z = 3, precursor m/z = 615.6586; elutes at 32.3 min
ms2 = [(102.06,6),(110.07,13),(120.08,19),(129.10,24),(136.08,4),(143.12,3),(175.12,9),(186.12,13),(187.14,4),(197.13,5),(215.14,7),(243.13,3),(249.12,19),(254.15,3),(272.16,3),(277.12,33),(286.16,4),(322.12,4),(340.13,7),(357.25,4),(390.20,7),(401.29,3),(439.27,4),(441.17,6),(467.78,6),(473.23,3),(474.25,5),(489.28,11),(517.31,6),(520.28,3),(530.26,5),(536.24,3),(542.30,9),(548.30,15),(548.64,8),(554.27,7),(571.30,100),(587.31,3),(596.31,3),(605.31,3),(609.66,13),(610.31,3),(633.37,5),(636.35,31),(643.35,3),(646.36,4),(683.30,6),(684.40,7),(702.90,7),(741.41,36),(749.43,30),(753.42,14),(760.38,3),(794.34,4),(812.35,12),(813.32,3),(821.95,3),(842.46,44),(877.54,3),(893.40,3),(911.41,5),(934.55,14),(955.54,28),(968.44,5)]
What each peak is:
102.06 → immonium E
110.07 → immonium H
120.08 → immonium F
175.12 → y1
322.12 → b3-18
340.13 → b3
439.27 → y7^2+
441.17 → b4
467.78 → y8^2+
489.28 → y4
517.31 → y9^2+
536.24 → b5-18
596.31 → b11-18^2+
605.31 → b11^2+
609.66 → precursor-18^3+
636.35 → y5
646.36 → y11^2+
683.30 → b6
702.90 → y12^2+
749.43 → y6
753.42 → y13^2+
794.34 → b7-18
812.35 → b7
821.95 → y14^2+
877.54 → y7
893.40 → b8-18
911.41 → b8
934.55 → y8
968.44 → b9
Assignment: SDHTLEEVGKLFNVTR
Assignment confidence: firm, 99%
Intensity explained: 37% | Cleavages seen: 12 of 15 | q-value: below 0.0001 | Source protein: RNA polymerase sigma factor SigA (rpoD, Q72B50) | Protein positions: 546-561 | Taxon: Nitratidesulfovibrio vulgaris
Another precursor seems to contribute: FELTGIPPAMR (2+), giving b2 277.12, b3 390.20, y4 474.25, y5 571.30, y7 741.41, y8 842.46, y9 955.54

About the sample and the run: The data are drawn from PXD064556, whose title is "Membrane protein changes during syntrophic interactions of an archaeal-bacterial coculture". Species listed for the study: Nitratidesulfovibrio vulgaris str. Hildenborough and Methanococcus maripaludis S2. Sample conditions: material: whole cells; medium: CCMA medium, anaerobic, 37 °C; time: stationary phase. Proteins were cut into peptides with trypsin. The instrument was Orbitrap Exploris 480, and the fragmentation method was HCD.